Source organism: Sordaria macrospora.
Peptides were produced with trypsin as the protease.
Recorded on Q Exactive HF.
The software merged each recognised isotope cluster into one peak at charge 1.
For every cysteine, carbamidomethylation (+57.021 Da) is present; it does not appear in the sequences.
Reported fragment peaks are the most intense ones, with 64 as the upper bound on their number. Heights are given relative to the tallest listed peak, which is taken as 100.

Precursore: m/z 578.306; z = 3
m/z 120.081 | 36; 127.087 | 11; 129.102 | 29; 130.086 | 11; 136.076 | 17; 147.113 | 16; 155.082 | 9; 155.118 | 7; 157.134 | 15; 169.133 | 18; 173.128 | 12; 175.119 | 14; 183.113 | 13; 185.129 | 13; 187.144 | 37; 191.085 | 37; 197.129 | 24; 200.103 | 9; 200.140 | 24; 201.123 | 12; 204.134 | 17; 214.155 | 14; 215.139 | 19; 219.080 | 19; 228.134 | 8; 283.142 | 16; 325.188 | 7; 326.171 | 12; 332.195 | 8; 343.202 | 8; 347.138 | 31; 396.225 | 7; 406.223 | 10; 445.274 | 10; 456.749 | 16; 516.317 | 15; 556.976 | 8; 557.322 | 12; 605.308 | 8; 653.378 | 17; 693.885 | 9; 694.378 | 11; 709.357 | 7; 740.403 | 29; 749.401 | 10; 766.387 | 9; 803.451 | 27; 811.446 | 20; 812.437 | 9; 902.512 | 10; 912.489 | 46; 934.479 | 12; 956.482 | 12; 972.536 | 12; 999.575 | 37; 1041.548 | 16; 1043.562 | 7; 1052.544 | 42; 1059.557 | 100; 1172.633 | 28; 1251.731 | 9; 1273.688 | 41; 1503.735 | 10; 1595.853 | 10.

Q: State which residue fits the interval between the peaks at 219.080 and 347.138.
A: A difference of 128.058 is observed; it matches glutamine (Q), residue mass 128.059.

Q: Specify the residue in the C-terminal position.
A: K, lysine.

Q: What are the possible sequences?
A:
- M(+15.99)AQITIFTASHALQGK, 0.99

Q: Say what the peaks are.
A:
1059.557,y10
912.489,y9
1273.688,y12
191.085,a2
187.144,internal IT-CO
120.081,imm. F
347.138,b3
129.102,y1-H2O
740.403,y7
1172.633,y11
197.129,internal IT-H2O
811.446,y8
219.080,b2
215.139,internal IT
653.378,y6
204.134,y2
283.142,b3-CH4SO
1041.548,y10-H2O
456.749,y9++
147.113,y1
157.134,internal AL-CO
516.317,y5
185.129,internal AL
130.086,y1-NH3
749.401,y14-NH3++
406.223,y8++
445.274,y4
693.885,y13++
200.103,internal AQ
155.082,b2-CH4SO
332.195,y3
556.976,p-CH4SO+++
396.225,b4-CH4SO

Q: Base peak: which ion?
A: The ion observed at m/z 1059.557 is y10. It represents the last 10 residues (FTASHALQGK), charge 1+.